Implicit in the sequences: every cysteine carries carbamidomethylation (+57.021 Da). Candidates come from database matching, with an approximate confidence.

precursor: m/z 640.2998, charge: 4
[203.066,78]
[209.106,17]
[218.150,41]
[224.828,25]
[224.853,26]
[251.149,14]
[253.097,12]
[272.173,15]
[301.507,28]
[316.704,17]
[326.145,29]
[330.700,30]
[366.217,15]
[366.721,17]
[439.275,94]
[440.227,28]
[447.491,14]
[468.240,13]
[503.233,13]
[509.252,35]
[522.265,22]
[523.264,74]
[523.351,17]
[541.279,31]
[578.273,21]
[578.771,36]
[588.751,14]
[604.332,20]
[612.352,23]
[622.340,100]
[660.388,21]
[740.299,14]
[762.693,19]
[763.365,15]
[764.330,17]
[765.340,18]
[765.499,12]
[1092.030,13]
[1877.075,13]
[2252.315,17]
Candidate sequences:
* SDASEYRTEHDSMGDVRVPAHAK (toss-up)
Ions assigned: y8^2 = 439.28 | b2 = 203.07 | y2 = 218.15 | b10^2 = 588.75

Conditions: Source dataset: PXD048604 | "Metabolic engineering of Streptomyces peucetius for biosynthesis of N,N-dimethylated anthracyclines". Organism(s): Streptomyces peucetius subsp. caesius. Enzymatic digestion was performed using trypsin. How were the spectra acquired? On Q Exactive HF, using HCD.